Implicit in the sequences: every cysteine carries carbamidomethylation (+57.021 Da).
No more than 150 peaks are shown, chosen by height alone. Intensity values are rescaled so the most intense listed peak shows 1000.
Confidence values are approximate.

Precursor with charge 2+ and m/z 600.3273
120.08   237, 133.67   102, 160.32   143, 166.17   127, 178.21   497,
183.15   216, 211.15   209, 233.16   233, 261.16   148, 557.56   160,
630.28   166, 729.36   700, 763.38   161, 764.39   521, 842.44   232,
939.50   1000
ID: IFPLVYEYR
Match probability: 99%
Modifications: none; Molecular formula: C60H86N12O14; Calculated mass: 1198.6386 Da; Precursor mass error: +1.2 ppm; Backbone bonds with an ion: 3 of 8; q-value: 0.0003; Protein match: TATA box-binding protein-like 1 (LOC113493199, A0A7E5VF09); Residues: 239-247; Species: Trichoplusia ni; Observed mass: 1198.640 Da; Order not fixed by the main ion series: I1-F2, V5-R9
Annotated peaks: F immonium = 120.08, int. PL-CO = 183.15, int. PL = 211.15, a2+ = 233.16, b2+ = 261.16, y5+ = 729.36, y6+ = 842.44, y7+ = 939.50

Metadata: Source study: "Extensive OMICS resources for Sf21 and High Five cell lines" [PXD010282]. Organisms in this study: Spodoptera frugiperda and Trichoplusia ni. Sample conditions: strain: High Five; material: cells; extract: tryptic peptides, high pH reversed-phase prefractionated; method: MaxQuant Andromeda peak list, HCD FTMS. The peptides come from proteins digested with trypsin. Where isotope peaks gave a fragment's charge, it was converted to its singly charged m/z.